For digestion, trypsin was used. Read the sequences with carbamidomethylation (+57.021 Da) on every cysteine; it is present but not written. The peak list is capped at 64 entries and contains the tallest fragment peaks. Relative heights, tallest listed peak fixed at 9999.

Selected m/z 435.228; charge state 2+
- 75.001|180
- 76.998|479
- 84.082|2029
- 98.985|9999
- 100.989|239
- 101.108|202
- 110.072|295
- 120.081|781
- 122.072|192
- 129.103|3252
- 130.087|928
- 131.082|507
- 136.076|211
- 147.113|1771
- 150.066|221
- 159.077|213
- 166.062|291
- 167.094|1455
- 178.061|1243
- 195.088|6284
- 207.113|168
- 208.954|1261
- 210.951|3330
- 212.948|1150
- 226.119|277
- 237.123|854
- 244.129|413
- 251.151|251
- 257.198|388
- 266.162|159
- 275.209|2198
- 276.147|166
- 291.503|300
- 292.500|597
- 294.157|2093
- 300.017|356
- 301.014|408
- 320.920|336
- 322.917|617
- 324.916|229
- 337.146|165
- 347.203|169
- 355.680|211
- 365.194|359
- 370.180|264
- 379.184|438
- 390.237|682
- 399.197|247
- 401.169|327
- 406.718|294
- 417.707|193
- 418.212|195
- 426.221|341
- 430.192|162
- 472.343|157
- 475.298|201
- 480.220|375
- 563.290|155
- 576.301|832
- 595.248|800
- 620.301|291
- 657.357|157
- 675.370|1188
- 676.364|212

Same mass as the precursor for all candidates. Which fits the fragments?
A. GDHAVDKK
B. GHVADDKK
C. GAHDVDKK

B, GHVADDKK.

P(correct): 99%
Peak identities:
84.082: immonium K-17
101.108: immonium K
110.072: immonium H
129.103: y1-18
130.087: y1-17
147.113: y1
167.094: a2
195.088: b2
244.129: y4-18^2+
257.198: y2-18
266.162: a3
275.209: y2
276.147: b3-18
294.157: b3
365.194: b4
390.237: y3
401.169: internal-VADD
406.718: y7^2+
426.221: parent-18^2+
430.192: internal-ADDK
480.220: b5
576.301: y5
595.248: b6
657.357: y6-18
675.370: y6